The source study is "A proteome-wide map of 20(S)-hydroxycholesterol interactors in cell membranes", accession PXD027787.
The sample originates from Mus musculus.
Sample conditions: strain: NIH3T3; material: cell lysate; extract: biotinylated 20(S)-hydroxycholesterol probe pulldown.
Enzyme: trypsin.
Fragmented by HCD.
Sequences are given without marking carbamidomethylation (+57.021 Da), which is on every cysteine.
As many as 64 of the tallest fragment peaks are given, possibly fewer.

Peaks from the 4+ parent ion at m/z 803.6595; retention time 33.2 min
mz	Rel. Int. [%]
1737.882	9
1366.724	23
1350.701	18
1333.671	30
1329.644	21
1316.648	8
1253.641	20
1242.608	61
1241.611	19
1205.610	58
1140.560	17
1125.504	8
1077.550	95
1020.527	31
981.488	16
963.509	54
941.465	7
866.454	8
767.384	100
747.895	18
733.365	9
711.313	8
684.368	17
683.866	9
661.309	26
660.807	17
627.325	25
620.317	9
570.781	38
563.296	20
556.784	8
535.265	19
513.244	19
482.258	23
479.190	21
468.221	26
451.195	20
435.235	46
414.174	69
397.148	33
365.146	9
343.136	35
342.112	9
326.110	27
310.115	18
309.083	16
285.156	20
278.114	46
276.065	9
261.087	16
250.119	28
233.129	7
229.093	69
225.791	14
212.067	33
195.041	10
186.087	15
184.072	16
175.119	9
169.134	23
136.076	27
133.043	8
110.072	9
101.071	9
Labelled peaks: y1 +R at 175.12, y3 +PY at 435.24, y4 +Q at 563.30, y6 +GF at 767.38, y7 +V at 866.45, y8 +P at 963.51, y8²⁺ at 482.26, y9 +G at 1020.53, y10 +G at 1077.55, y11 +Q at 1205.61, y12 +Q at 1333.67, b2 +NN at 229.09, b3 +N at 343.14, b4 +A at 414.17, b5 +V at 513.24, b14 at 1316.65, b2-NH3 at 212.07, b3-NH3 at 326.11, b4-NH3 at 397.15, internal-NA at 186.09, internal-NAV at 285.16, immonium Q at 101.07, immonium H at 110.07, immonium Y at 136.08
First choice: NNNAVPAGEGLHAAHQAILQQGGPVGFQPYR
Probability: 0.99
Chemical formula: C141H215N45O42
Error: +0.5 ppm
Explained intensity: 54%
Protein's organism: Mus musculus
Stretches of unproven order: P6-A14, H15-L19, G26-F27, P29-Y30